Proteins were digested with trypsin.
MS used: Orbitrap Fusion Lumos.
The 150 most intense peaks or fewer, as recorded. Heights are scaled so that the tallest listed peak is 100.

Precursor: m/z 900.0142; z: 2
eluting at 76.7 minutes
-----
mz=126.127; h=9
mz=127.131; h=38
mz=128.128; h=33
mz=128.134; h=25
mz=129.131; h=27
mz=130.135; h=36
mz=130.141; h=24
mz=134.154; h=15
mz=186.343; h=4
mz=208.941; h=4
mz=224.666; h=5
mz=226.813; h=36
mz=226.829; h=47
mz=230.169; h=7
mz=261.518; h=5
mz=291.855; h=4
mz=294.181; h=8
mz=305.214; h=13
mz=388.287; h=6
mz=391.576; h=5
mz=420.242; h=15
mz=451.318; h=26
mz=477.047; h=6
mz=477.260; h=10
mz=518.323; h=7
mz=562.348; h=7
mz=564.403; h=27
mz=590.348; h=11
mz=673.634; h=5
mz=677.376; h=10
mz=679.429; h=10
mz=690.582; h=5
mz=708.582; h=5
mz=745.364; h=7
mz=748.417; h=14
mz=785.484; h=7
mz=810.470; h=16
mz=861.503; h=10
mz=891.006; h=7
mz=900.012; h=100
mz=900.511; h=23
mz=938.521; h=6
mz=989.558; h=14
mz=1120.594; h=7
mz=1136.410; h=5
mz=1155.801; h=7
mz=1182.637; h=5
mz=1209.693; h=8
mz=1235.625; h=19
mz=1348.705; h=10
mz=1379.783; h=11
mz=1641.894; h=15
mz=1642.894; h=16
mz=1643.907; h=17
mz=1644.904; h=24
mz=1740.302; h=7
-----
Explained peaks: reporter ion = 126.13, reporter ion = 127.13, reporter ion = 128.13, reporter ion = 128.13, reporter ion = 129.13, reporter ion = 130.14, reporter ion = 130.14, reporter ion = 134.15, tag ion = 305.21, b1 = 420.24, y1 = 451.32, b2 = 477.26, a3 = 562.35, y2 = 564.40, b3 = 590.35, b4 = 677.38, y3 = 679.43, b5 = 748.42, y4 = 810.47, b6 = 861.50, p-H2O(2+) = 891.01, p(2+) = 900.01, p(2+) 13C = 900.51, y5 = 938.52, b7 = 989.56, b8 = 1120.59, y8 = 1209.69, b9 = 1235.63, b10 = 1348.71, y10 = 1379.78
Plausible peptides:
  [TMTpro]-DGISALQMDIK[TMTpro], 99%
PTMs: a TMTpro tag on the N-terminus and a TMTpro tag on K11
Mass error: -1.0 ppm
Explained intensity: 68%
Backbone bonds with an ion: 10 of 10
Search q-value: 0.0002
Precursor neutral mass: 1798.014 Da